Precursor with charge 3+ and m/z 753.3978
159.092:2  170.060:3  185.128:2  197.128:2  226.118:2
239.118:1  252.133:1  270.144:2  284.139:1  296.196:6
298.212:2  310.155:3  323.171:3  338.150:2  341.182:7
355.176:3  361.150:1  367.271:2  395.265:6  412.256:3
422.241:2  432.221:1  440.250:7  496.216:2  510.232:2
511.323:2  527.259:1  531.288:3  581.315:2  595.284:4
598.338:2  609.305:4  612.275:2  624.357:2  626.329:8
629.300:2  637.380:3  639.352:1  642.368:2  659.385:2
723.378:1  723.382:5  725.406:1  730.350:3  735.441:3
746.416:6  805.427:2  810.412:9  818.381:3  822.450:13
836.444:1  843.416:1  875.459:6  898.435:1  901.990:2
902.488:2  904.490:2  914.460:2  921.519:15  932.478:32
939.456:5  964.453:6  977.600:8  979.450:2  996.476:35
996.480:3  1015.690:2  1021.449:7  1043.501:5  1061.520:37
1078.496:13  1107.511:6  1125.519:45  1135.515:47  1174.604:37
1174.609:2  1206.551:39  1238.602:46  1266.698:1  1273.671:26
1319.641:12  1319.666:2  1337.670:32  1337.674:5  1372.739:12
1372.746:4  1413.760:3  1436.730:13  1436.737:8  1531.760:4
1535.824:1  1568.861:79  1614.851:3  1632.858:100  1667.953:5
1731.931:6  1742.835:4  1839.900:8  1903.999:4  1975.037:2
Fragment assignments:
496.216 → y4
595.284 → y5
810.412 → y7
939.456 → y8
996.476 → y9
1125.519 → y10
1238.602 → y11
1337.674 → y12
1436.737 → y13
1632.858 → y15
1731.931 → y16
901.990 → y17²⁺
1903.999 → y18
1975.037 → y19
284.139 → b2
355.176 → b3
527.259 → b5
626.329 → b6
723.382 → b7
822.450 → b8
921.519 → b9
432.221 → y4-CH4SO
531.288 → y5-CH4SO
659.385 → y6-CH4SO
746.416 → y7-CH4SO
875.459 → y8-CH4SO
932.478 → y9-CH4SO
979.450 → y9-NH3
1061.520 → y10-CH4SO
1107.511 → y10-H2O
1174.604 → y11-CH4SO
1273.671 → y12-CH4SO
1319.666 → y12-H2O
1372.739 → y13-CH4SO
1568.861 → y15-CH4SO
1614.851 → y15-H2O
598.338 → a6
252.133 → int PAT-H2O
270.144 → int PAT
296.196 → int VPV
298.212 → int VVV
341.182 → int PATA
395.265 → int VPVV
440.250 → int PATAV
159.092 → imm W
902.488 → y17²⁺+i
Likeliest peptide: WPATAVPVVVIEGESKVM(ox)SSR
Assignment confidence: almost certain, 99%
PTMs: oxidation on M18; Chemical formula: C100H164N26O31S; Calculated mass: 2257.1777 Da; Precursor error: -2.7 ppm; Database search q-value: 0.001; From protein: Exostosin-1 (EXT1, Q16394); Species: Homo sapiens; Neutral mass: 2257.172 Da

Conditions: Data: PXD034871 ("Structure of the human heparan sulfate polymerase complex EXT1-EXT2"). The sample under study is from Homo sapiens. The sample: strain: FreeStyle 293-F; material: purified recombinant protein complex (EXT1-EXT2); genotype: co-expression of N-terminally truncated EXT1 and EXT2 (His-tagged, secreted); extract: in-gel trypsin digest. The digesting enzyme was trypsin. Instrument for these spectra: Q Exactive.